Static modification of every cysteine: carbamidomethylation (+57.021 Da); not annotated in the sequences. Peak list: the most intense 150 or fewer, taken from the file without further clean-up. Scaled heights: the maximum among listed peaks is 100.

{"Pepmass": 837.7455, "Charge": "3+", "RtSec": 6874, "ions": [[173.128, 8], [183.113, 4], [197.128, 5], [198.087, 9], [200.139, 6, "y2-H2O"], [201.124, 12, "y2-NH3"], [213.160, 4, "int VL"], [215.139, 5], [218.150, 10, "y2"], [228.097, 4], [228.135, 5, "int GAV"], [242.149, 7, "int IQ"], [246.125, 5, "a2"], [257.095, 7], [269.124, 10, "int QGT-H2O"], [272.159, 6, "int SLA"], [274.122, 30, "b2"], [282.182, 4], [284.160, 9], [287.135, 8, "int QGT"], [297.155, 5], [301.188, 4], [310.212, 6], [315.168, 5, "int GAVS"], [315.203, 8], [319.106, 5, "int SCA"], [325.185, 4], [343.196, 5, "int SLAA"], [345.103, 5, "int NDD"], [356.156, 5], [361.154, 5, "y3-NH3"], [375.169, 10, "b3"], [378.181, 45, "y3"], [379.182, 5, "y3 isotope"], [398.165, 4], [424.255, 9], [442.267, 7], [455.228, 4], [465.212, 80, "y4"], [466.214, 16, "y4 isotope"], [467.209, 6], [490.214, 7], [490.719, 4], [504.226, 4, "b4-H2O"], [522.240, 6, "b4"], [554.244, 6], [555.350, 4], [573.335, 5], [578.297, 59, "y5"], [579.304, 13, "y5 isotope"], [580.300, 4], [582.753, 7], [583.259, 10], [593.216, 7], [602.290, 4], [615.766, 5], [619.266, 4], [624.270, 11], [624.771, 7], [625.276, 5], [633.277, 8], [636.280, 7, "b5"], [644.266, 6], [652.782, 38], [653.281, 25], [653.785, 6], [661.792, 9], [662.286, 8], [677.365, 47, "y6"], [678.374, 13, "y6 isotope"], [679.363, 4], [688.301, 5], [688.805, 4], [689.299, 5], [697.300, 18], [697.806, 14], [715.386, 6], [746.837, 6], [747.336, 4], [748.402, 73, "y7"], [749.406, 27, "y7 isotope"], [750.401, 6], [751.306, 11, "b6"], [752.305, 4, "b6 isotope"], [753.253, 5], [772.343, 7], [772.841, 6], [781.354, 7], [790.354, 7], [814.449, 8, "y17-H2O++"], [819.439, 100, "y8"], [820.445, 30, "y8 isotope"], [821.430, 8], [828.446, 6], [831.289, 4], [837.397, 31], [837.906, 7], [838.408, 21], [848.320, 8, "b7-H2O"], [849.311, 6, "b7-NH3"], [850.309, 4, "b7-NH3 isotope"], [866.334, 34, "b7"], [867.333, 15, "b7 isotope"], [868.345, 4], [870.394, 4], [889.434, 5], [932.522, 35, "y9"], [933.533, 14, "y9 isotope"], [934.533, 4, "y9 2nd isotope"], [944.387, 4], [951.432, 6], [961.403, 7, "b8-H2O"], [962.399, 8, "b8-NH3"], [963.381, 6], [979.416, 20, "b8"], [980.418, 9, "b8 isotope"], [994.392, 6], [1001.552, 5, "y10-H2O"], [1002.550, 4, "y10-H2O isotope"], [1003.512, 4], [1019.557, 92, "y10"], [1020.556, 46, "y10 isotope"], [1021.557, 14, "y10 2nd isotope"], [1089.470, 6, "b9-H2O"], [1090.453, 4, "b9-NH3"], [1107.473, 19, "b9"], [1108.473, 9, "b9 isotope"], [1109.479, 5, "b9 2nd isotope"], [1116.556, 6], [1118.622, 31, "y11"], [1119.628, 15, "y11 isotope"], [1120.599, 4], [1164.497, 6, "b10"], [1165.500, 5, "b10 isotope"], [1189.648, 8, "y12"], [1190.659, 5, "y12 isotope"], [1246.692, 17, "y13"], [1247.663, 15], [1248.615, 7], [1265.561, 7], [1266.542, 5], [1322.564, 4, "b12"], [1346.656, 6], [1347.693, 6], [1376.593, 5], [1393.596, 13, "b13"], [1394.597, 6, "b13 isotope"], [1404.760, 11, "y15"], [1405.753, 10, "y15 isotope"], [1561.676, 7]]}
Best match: ICTFNDDIQGTGAVSLAAVLSCAK
Probability: 0.99
Formula: C106H175N29O37S2; Calculated mass: 2510.2145 Da; Share of listed intensity explained: 67%; Bond coverage: 21 of 23; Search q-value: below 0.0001; Protein match: Malate dehydrogenase (BATR1942_12745, A0ABM5M063); Protein positions: 267-290; Organism: Bacillus atrophaeus

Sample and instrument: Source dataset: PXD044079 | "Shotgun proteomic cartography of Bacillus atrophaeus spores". organism=Bacillus atrophaeus ATCC 9372. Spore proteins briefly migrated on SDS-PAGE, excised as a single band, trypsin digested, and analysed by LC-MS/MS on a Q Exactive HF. Sample details: strain: ATCC 9372; material: spores; extract: SDS-PAGE single band, trypsin digest. The peptides result from digestion with trypsin. Spectrometer: Q Exactive HF.